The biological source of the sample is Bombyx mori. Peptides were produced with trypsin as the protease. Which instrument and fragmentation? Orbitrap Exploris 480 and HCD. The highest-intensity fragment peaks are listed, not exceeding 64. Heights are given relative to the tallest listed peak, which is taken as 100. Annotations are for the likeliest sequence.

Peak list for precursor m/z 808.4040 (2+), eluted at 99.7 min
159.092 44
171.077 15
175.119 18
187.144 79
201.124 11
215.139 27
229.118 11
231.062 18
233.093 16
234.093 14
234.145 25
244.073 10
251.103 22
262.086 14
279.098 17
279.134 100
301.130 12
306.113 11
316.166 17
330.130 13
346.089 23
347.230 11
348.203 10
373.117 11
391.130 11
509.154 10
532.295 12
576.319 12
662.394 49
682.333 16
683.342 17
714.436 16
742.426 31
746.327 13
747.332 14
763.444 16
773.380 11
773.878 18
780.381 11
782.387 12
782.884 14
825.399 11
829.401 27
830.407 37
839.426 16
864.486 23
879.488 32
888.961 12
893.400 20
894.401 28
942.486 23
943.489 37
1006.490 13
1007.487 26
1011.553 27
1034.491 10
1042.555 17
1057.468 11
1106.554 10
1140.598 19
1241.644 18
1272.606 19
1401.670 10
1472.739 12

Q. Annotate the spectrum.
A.
- 234.145: y2 +SK
- 347.230: y3 +I
- 662.394: y6 +PFA
- 763.444: y7 +T
- 864.486: y8 +T
- 1011.553: y9 +F
- 1140.598: y10 +E
- 1241.644: y11 +T
- 1401.670: y12 +C[+57.0215]
- 215.139: b2 +TL
- 187.144: a2
- 316.166: internal PFA
- 373.117: internal C[+57.0215]TE-H2O
- 391.130: internal C[+57.0215]TE

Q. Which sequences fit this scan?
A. TLC[+57.0215]TEFTTPFAISK, probability 99%

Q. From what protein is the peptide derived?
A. Apolipophorins (A0A8R2AHC4), residues 949 to 962; number of other genes with the same peptide: 2.

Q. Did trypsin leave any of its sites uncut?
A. None.

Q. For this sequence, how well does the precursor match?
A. That is an error of -1.8 ppm, since the calculated m/z is 808.4054.